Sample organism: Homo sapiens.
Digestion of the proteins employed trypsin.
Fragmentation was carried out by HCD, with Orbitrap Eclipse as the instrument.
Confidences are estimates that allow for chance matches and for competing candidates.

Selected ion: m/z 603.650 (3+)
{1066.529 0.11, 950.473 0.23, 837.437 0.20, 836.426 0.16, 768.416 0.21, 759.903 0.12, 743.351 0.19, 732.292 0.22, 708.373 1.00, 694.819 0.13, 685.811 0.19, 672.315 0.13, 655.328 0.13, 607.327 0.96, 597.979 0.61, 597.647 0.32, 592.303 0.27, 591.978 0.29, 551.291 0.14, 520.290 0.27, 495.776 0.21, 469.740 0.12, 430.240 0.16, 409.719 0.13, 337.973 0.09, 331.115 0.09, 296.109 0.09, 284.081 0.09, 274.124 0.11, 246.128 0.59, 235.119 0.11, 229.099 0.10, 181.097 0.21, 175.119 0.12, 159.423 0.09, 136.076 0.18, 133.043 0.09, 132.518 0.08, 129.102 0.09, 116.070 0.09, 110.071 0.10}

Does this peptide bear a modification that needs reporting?
Yes. To be listed: carbamidomethylation on C1.

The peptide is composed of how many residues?
Residues: 15.

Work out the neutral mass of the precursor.
That works out to 1807.928 Da: (m/z − 1.00728) × 3.

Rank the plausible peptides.
1) C[Carbamidomethyl]IKKLTDNQTSTMIR (0.99)

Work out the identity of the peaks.
y6 at 708.373, y5 at 607.327, parent-NH3(3+) at 597.979, a2 at 246.128, parent-H2O(3+) at 597.647, y4 at 520.290, y8 at 950.473, y13(2+) at 768.416, y7 at 836.426, b7(2+) at 430.240, b9(2+) at 551.291, y7-H2O(2+) at 409.719, y1 at 175.119, y13-NH3(2+) at 759.903, b2 at 274.124, a1 at 133.043

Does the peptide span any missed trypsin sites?
Cleavage was missed after K3 and K4, for a total of 2.

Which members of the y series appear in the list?
y1, y4, y5, y6, y7, y8 and y13.

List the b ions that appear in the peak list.
b2, b7 and b9.